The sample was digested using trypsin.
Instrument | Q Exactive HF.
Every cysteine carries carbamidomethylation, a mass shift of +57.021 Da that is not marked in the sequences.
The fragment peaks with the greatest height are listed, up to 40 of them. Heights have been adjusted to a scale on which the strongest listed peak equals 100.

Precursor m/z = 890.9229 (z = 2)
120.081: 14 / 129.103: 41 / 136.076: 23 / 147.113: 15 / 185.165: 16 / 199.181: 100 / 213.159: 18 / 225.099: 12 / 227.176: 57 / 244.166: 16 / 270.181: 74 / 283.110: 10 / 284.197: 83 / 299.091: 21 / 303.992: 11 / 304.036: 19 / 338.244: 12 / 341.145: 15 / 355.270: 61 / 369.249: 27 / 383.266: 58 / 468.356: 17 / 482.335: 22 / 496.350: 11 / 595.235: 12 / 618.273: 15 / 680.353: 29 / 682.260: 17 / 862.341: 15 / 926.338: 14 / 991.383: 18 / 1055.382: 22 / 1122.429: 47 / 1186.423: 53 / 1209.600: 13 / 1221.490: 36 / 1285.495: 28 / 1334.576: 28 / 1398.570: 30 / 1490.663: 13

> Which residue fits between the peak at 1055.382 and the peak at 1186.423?
The interval measures 131.041 and matches methionine (M), residue mass 131.040.

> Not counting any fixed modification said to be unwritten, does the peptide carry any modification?
Yes, the peptide has oxidation on M13.

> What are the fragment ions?
ion	m/z
y(1) +K	147.113
y(5)	595.235
y(8) +DES	926.338
y(9) +E	1055.382
y(10) +M	1186.423
y(11) +V	1285.495
y(12) +L	1398.570
b(2) +LI	227.176
b(3) +G	284.197
b(4) +V	383.266
b(5) +L	496.350
y(1)-H2O	129.103
y(6)-CH4SO	618.273
y(8)-CH4SO	862.341
y(9)-CH4SO	991.383
y(10)-CH4SO	1122.429
y(11)-CH4SO	1221.490
y(12)-CH4SO	1334.576
y(14)-CH4SO	1490.663
a(2)	199.181
a(4)	355.270
a(5)	468.356
VL-CO internal	185.165
VL internal	213.159
IGV internal	270.181
GVLV internal	369.249

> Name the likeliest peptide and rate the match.
LIGVLVMEDESGM[+15.9949]DEK
Confidence in the match: almost certain, 99%

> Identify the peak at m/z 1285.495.
m/z 1285.495 corresponds to y(11), i.e. the last 11 residues (VMEDESGMDEK), charge 1+.

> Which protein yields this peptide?
Inorganic pyrophosphatase (ppa, A0ABN0BBK3), residues 88 to 103.